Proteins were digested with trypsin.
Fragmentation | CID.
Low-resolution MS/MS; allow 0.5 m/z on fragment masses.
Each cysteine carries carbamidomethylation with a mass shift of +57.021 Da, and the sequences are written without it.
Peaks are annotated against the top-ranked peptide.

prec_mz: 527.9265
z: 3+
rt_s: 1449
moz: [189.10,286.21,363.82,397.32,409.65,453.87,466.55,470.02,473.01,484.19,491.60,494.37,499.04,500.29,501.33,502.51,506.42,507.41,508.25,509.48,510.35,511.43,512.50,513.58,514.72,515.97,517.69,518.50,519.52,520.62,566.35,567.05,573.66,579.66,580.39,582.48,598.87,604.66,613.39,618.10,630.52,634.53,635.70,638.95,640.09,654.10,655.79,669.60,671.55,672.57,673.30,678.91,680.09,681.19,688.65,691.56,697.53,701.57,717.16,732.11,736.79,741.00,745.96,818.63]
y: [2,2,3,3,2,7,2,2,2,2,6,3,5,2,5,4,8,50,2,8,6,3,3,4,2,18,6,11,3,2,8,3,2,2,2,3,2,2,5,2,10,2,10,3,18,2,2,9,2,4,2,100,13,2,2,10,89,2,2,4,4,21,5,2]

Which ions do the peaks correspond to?
501.33: y4, 566.35: y10^2, 640.09: y11^2, 697.53: y12^2, 741.00: y13^2, 189.10: b2

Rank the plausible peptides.
TSDFAEITTDKPEK
Match confidence: 0.99

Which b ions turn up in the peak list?
b2.

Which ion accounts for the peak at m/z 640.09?
m/z 640.09 is labelled y11^2, which refers to the last 11 residues (FAEITTDKPEK), charge 2+.

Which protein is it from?
Large ribosomal subunit protein uL2 (rplB, P42919), residues 18 to 31.